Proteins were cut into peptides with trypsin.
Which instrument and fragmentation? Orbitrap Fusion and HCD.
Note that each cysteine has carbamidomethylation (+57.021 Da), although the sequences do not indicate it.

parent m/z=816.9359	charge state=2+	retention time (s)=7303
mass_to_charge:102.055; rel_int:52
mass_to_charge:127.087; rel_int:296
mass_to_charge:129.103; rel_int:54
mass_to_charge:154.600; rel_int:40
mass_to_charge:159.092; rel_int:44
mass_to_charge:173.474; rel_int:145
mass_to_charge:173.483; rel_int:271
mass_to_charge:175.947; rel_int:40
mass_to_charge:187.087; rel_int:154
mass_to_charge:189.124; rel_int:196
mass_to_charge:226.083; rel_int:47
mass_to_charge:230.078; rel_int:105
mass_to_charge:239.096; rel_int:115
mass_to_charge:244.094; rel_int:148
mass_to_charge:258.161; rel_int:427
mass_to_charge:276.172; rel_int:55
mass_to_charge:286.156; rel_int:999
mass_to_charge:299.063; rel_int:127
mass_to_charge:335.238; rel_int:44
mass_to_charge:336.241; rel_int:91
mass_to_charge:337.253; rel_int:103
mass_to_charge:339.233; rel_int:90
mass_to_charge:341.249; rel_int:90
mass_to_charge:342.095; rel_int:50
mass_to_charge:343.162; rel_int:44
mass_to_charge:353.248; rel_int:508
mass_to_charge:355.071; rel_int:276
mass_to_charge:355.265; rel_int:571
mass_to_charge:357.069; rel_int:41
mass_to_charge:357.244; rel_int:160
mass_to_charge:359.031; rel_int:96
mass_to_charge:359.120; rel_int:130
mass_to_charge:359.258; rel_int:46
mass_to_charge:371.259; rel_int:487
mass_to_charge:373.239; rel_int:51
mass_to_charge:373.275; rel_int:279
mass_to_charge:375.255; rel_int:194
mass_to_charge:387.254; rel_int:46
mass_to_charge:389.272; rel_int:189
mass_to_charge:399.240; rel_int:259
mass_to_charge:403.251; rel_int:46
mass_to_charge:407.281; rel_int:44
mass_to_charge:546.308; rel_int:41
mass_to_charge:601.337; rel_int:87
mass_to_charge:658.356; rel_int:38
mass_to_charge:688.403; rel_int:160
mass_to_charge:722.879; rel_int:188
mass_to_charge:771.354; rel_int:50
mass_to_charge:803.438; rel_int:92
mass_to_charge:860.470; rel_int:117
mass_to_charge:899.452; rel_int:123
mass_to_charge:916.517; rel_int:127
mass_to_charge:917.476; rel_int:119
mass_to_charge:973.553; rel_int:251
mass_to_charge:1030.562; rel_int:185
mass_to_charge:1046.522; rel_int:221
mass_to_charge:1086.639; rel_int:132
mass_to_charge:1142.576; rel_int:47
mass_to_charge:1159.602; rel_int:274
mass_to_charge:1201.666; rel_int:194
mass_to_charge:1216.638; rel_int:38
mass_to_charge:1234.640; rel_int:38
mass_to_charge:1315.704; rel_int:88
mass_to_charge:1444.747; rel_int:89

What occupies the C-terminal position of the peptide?
A, alanine.

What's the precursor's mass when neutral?
Taking the proton mass 1.00728 off the m/z and then multiplying by 2 gives 1631.857 Da.

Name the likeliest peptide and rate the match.
VWIFKGELLDNEVA
Certainty: 0.99
Could also be: none close

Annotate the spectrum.
* 189.124 = y2
* 1234.640 = y11
* 286.156 = b2
* 399.240 = b3
* 546.308 = b4
* 860.470 = b7
* 973.553 = b8
* 1086.639 = b9
* 1201.666 = b10
* 601.337 = b10++
* 1315.704 = b11
* 658.356 = b11++
* 1444.747 = b12
* 722.879 = b12++
* 258.161 = a2
* 343.162 = LDN internal
* 359.120 = DNE internal
* 102.055 = imm. E
* 159.092 = imm. W

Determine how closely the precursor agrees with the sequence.
The calculated m/z comes out at 816.9352, for an error of +0.8 ppm.